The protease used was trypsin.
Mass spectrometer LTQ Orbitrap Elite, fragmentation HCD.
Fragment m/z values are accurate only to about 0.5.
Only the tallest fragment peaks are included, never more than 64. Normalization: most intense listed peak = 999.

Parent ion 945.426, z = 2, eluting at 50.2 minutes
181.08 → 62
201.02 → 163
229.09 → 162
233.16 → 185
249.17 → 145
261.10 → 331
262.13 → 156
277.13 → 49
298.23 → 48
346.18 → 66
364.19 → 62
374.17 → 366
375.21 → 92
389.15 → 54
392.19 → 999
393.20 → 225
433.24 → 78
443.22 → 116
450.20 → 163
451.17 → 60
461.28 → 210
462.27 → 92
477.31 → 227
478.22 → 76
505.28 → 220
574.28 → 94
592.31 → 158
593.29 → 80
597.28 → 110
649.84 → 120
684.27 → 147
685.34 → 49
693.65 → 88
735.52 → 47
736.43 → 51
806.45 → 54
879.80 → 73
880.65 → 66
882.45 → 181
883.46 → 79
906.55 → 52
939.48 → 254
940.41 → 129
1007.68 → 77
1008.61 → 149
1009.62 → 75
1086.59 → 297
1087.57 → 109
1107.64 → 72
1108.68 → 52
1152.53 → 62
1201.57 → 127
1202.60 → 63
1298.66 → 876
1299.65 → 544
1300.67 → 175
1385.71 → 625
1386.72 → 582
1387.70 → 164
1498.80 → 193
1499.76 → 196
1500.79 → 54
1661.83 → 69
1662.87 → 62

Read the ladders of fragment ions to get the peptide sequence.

Precursor at m/z 945.426 and 2+, hence neutral mass 1888.837 Da.

Stepping through the y ions from the C-terminus, beginning from water plus a proton (19.018):
y2 262.13: +243.11 = maybe D + K/Q, or E + N, or G + W, or R + S; order not shown
y3 393.20: +131.07 = M
y4 450.20: +57.00 = G
y5 597.28: +147.08 = F
y6 684.27: +86.99 = S
y8 882.45: +198.18 = maybe P + T, or V + V; order not shown
y9 939.48: +57.03 = G
y10 1086.59: +147.11 = F
y11 1201.57: +114.98 = D
y12 1298.66: +97.09 = P
y13 1385.71: +87.05 = S
y14 1498.80: +113.09 = L/I
y15 1661.83: +163.03 = Y
From: last y ion; to: whole peptide (MH+); difference: 228.01 = maybe D + L/I, or E + V, or M + P, or N + N; order not shown

We read the b series from the N-terminus, starting from a proton (1.007):
b2 229.09: +228.08 = maybe D + L/I, or E + V, or M + P, or N + N; order not shown
b3 392.19: +163.10 = Y
b4 505.28: +113.09 = L/I
b5 592.31: +87.03 = S
b(n) 1008.61: +416.30 = unidentified residues

The steps fix (228.08 Da)YLSPDFG(198.18 Da)SFGM(243.11 Da), where a mass stands for residues that they leave open. Mass does not tell L from I, so L stands for either.

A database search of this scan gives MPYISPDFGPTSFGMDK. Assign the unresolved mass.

MP accounts for the 228.08 gap (calc. 228.093).
PT accounts for the 198.18 gap (calc. 198.100).
DK accounts for the 243.11 gap (calc. 243.122).
Whole peptide: calculated 1888.838 Da, measured 1888.837.

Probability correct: 99%
Assignments:
201.02  a2
229.09  b2
262.13  y2
364.19  a3
374.17  b3-H2O
392.19  b3
393.20  y3
433.24  y4-NH3
450.20  y4
451.17  y4 13C
461.28  y9-H2O²⁺
477.31  a4
505.28  b4
574.28  b5-H2O
592.31  b5
593.29  b5 13C
597.28  y5
649.84  y12²⁺
684.27  y6
685.34  y6 13C
693.65  y13²⁺
879.80  y16²⁺
882.45  y8
883.46  y8 13C
939.48  y9
940.41  y9 13C
1008.61  b9
1009.62  b9 13C
1086.59  y10
1201.57  y11
1202.60  y11 13C
1298.66  y12
1299.65  y12 13C
1385.71  y13
1386.72  y13 13C
1498.80  y14
1499.76  y14 13C
1661.83  y15
1662.87  y15 13C